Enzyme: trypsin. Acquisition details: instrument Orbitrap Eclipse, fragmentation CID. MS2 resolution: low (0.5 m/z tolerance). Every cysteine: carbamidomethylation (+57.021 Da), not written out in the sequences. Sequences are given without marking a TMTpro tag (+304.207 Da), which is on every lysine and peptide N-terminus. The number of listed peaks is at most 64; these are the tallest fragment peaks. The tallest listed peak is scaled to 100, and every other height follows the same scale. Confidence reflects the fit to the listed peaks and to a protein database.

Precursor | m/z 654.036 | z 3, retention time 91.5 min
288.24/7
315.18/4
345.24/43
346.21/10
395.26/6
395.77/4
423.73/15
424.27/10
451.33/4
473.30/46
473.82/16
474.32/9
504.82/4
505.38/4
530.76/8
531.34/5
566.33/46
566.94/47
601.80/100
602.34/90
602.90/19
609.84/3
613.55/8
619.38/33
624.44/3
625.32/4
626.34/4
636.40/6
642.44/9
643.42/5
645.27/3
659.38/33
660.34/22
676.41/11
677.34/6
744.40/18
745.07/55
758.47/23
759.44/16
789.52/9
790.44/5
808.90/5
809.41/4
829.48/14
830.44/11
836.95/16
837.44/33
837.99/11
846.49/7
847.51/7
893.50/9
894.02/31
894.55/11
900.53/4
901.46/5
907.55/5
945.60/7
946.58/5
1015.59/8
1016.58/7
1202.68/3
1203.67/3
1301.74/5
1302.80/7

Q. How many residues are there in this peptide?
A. 17 residues long.

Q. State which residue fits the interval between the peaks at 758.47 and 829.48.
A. Delta = 71.01; match: alanine (A) (residue mass 71.04).

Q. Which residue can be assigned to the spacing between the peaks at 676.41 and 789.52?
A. The two peaks differ by 113.11; this matches leucine or isoleucine (L/I), residue mass 113.08.

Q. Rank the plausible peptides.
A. GAGSVLGVDAAVWQGLR
How sure: 99%

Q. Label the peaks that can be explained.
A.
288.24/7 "y2"
315.18/4 "none"
345.24/43 "y3"
346.21/10 "none"
395.26/6 "none"
395.77/4 "none"
423.73/15 "b7++"
424.27/10 "none"
451.33/4 "none"
473.30/46 "y4"
473.82/16 "none"
474.32/9 "none"
504.82/4 "none"
505.38/4 "none"
530.76/8 "b9++"
531.34/5 "none"
566.33/46 "b10++"
566.94/47 "none"
601.80/100 "b11++"
602.34/90 "none"
602.90/19 "none"
609.84/3 "none"
613.55/8 "none"
619.38/33 "none"
624.44/3 "none"
625.32/4 "none"
626.34/4 "none"
636.40/6 "none"
642.44/9 "b12-H2O++ or y5-NH3"
643.42/5 "none"
645.27/3 "none"
659.38/33 "y5"
660.34/22 "none"
676.41/11 "b5"
677.34/6 "b5 iso1"
744.40/18 "b13++"
745.07/55 "none"
758.47/23 "y6"
759.44/16 "none"
789.52/9 "b6"
790.44/5 "b6 iso1"
808.90/5 "none"
809.41/4 "none"
829.48/14 "y7"
830.44/11 "none"
836.95/16 "none"
837.44/33 "b15++"
837.99/11 "none"
846.49/7 "b7"
847.51/7 "none"
893.50/9 "b16++"
894.02/31 "none"
894.55/11 "none"
900.53/4 "y8"
901.46/5 "none"
907.55/5 "none"
945.60/7 "b8"
946.58/5 "b8 iso1"
1015.59/8 "y9"
1016.58/7 "none"
1202.68/3 "b11"
1203.67/3 "none"
1301.74/5 "b12"
1302.80/7 "none"

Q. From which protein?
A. Chaperone protein HscA (KY5_6293c, A0A291QHW6), residues 215 to 231.

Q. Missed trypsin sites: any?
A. No.